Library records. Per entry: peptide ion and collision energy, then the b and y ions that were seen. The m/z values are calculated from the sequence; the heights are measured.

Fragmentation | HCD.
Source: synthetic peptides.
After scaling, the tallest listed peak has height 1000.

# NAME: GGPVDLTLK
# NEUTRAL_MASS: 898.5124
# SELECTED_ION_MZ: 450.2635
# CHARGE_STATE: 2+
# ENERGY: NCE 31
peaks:
115.050 = 89 [b2]
147.113 = 271 [y1]
212.103 = 118 [b3]
260.197 = 79 [y2]
295.181 = 12 [y5(2+)]
311.171 = 32 [b4]
361.245 = 101 [y3]
393.242 = 1000 [y7(2+)]
421.753 = 56 [y8(2+)]
474.329 = 59 [y4]
589.356 = 295 [y5]
640.330 = 33 [b7]
688.424 = 417 [y6]
785.477 = 114 [y7]
842.498 = 10 [y8]

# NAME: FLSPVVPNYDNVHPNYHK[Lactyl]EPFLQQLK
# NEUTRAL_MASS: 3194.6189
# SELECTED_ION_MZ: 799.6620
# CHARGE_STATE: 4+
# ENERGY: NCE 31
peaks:
147.113 = 193 [y1]
260.197 = 151 [y2]
261.160 = 699 [b2]
315.203 = 8 [y5(2+)]
348.192 = 189 [b3]
388.255 = 92 [y3]
437.263 = 165 [y7(2+)]
445.245 = 36 [b4]
447.250 = 15 [y10(3+)]
516.314 = 112 [y4]
544.313 = 9 [b5]
601.843 = 21 [y9(2+)]
629.398 = 139 [y5]
643.381 = 32 [b6]
665.323 = 21 [b17(3+)]
727.036 = 42 [y17(3+)]
751.904 = 18 [y11(2+)]
776.466 = 22 [y6]
790.399 = 15 [b14(2+)]
807.394 = 10 [b20(3+)]
819.405 = 157 [y19(3+)]
847.420 = 75 [b15(2+)]
851.756 = 1000 [y20(3+)]
857.452 = 257 [y13(2+)]
873.519 = 256 [y7]
884.778 = 69 [y21(3+)]
925.981 = 252 [y14(2+)]
950.152 = 25 [y23(3+)]
975.515 = 10 [y15(2+)]
979.484 = 167 [b24(3+)]
1002.562 = 122 [y8]
1032.537 = 104 [y16(2+)]
1090.050 = 26 [y17(2+)]
1132.567 = 26 [b10]
1171.582 = 116 [y18(2+)]
1202.678 = 67 [y9]
1228.603 = 137 [y19(2+)]
1246.610 = 14 [b11]
1277.130 = 641 [y20(2+)]
1339.737 = 6 [y10]
1345.679 = 20 [b12]
1376.198 = 12 [y22(2+)]
1524.782 = 18 [y25(2+)]
1713.896 = 71 [y13]
1850.955 = 14 [y14]

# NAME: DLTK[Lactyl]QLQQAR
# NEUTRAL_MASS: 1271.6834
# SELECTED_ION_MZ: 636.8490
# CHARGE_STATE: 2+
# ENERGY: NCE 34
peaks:
175.119 = 580 [y1]
229.118 = 377 [b2]
246.156 = 683 [y2]
330.166 = 1000 [b3]
374.215 = 800 [y3]
530.282 = 394 [b4]
658.341 = 76 [b5]
899.483 = 73 [b7]

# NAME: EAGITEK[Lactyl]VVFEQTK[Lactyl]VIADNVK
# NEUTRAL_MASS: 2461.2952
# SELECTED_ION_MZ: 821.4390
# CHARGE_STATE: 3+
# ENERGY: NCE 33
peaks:
147.113 = 302 [y1]
201.087 = 259 [b2]
246.181 = 88 [y2]
258.108 = 264 [b3]
360.224 = 236 [y3]
371.193 = 72 [b4]
475.251 = 426 [y4]
500.271 = 41 [b9(2+)]
546.288 = 706 [y5]
659.372 = 1000 [y6]
758.441 = 829 [y7]
801.399 = 242 [b7]
900.467 = 357 [b8]
958.557 = 412 [y8]
999.536 = 251 [b9]
1059.604 = 416 [y9]
1146.604 = 135 [b10]
1187.663 = 129 [y10]
1275.647 = 64 [b11]
1316.706 = 130 [y11]
1463.774 = 130 [y12]

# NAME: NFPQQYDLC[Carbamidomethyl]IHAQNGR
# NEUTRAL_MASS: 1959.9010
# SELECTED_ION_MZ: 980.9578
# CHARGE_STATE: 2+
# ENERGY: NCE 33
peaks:
175.119 = 551 [y1]
346.183 = 187 [y3]
359.171 = 173 [b3]
474.242 = 230 [y4]
545.279 = 738 [y5]
673.817 = 142 [y11(2+)]
682.338 = 968 [y6]
737.846 = 176 [y12(2+)]
795.422 = 258 [y7]
850.402 = 1000 [y14(2+)]
955.453 = 631 [y8]
1068.537 = 840 [y9]
1183.564 = 834 [y10]
1346.627 = 963 [y11]
1474.686 = 606 [y12]
1699.797 = 386 [y14]

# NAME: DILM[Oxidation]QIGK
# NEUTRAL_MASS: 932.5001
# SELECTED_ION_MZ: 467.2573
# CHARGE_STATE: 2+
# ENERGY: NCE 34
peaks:
147.113 = 733 [y1]
204.134 = 630 [y2]
229.118 = 725 [b2]
317.218 = 343 [y3]
342.202 = 376 [b3]
445.277 = 300 [y4]
592.312 = 568 [y5]
705.396 = 1000 [y6]

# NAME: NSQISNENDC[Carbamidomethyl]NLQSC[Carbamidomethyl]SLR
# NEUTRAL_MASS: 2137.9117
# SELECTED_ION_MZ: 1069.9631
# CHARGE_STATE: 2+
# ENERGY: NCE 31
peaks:
175.119 = 267 [y1]
202.082 = 82 [b2]
288.203 = 32 [y2]
330.141 = 1000 [b3]
375.235 = 89 [y3]
443.225 = 286 [b4]
530.257 = 39 [b5]
535.266 = 326 [y4]
622.298 = 434 [y5]
750.356 = 728 [y6]
863.440 = 51 [y7]
977.483 = 193 [y8]
1137.514 = 430 [y9]
1252.541 = 46 [y10]
1366.584 = 20 [y11]
1609.669 = 20 [y13]
1696.701 = 240 [y14]
1809.785 = 45 [y15]

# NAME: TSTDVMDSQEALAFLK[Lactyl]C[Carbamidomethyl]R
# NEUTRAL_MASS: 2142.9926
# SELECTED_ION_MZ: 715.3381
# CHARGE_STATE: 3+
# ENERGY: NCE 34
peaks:
175.119 = 1000 [y1]
189.087 = 328 [b2]
405.162 = 522 [b4]
504.230 = 676 [b5]
750.297 = 280 [b7]
965.388 = 324 [b9]
1094.431 = 387 [b10]
1165.468 = 405 [b11]

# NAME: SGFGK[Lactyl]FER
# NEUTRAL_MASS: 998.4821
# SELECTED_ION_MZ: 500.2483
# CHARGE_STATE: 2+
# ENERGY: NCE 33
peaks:
145.061 = 68 [b2]
175.119 = 135 [y1]
292.129 = 29 [b3]
304.162 = 64 [y2]
326.177 = 29 [y4(2+)]
349.151 = 13 [b4]
354.687 = 19 [y5(2+)]
428.222 = 79 [y6(2+)]
451.230 = 286 [y3]
456.732 = 6 [y7(2+)]
549.267 = 8 [b5]
651.346 = 173 [y4]
696.335 = 2 [b6]
708.367 = 1000 [y5]
855.436 = 196 [y6]
912.457 = 80 [y7]

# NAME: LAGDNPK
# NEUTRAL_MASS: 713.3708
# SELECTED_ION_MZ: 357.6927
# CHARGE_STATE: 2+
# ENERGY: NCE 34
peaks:
147.113 = 1000 [y1]
185.128 = 46 [b2]
242.150 = 30 [b3]
244.166 = 93 [y2]
358.208 = 207 [y3]
601.294 = 797 [y6]

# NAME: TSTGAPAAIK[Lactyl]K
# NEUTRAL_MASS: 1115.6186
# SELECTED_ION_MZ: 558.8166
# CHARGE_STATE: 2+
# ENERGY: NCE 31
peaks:
147.113 = 123 [y1]
189.087 = 263 [b2]
301.697 = 1 [y5(2+)]
347.156 = 42 [b4]
347.229 = 315 [y2]
350.224 = 542 [y6(2+)]
385.742 = 41 [y7(2+)]
414.253 = 3 [y8(2+)]
418.193 = 65 [b5]
460.313 = 119 [y3]
464.777 = 17 [y9(2+)]
508.293 = 3 [y10(2+)]
531.350 = 122 [y4]
586.283 = 2 [b7]
602.387 = 75 [y5]
657.320 = 7 [b8]
699.440 = 1000 [y6]
770.404 = 2 [b9]
770.477 = 98 [y7]
827.499 = 271 [y8]
928.546 = 208 [y9]
970.520 = 2 [b10]
1015.578 = 22 [y10]

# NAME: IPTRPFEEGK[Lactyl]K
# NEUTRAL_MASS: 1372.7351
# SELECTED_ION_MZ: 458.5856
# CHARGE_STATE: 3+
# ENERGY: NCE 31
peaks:
147.113 = 103 [y1]
211.144 = 11 [b2]
267.150 = 2 [y4(2+)]
283.176 = 3 [b5(2+)]
347.229 = 25 [y2]
404.250 = 47 [y3]
453.732 = 17 [y7(2+)]
468.293 = 2 [b4]
485.753 = 1 [b8(2+)]
531.783 = 19 [y8(2+)]
533.293 = 39 [y4]
582.306 = 224 [y9(2+)]
630.833 = 1000 [y10(2+)]
662.336 = 13 [y5]
906.457 = 38 [y7]
1062.558 = 1 [y8]
1163.605 = 5 [y9]

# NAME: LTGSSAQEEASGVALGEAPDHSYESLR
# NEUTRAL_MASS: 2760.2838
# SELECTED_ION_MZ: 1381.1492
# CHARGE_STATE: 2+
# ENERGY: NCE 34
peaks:
175.119 = 182 [y1]
375.235 = 228 [y3]
504.278 = 146 [y4]
667.341 = 175 [y5]
754.373 = 284 [y6]
891.432 = 1000 [y7]
1103.512 = 556 [y9]
1174.549 = 422 [y10]
1360.613 = 316 [y12]
1544.734 = 361 [y14]

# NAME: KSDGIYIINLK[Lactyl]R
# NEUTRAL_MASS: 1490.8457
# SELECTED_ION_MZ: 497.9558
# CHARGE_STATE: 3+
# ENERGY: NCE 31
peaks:
166.084 = 64 [b3(2+)]
175.119 = 1000 [y1]
216.134 = 206 [b2]
244.663 = 8 [y3(2+)]
301.685 = 33 [y4(2+)]
331.161 = 51 [b3]
375.235 = 182 [y2]
388.183 = 14 [b4]
488.319 = 389 [y3]
501.267 = 186 [b5]
559.316 = 3 [b10(2+)]
602.362 = 917 [y4]
659.374 = 67 [b11(2+)]
664.330 = 458 [b6]
682.383 = 16 [y11(2+)]
715.446 = 338 [y5]
777.414 = 402 [b7]
828.530 = 32 [y6]
890.498 = 45 [b8]
991.594 = 10 [y7]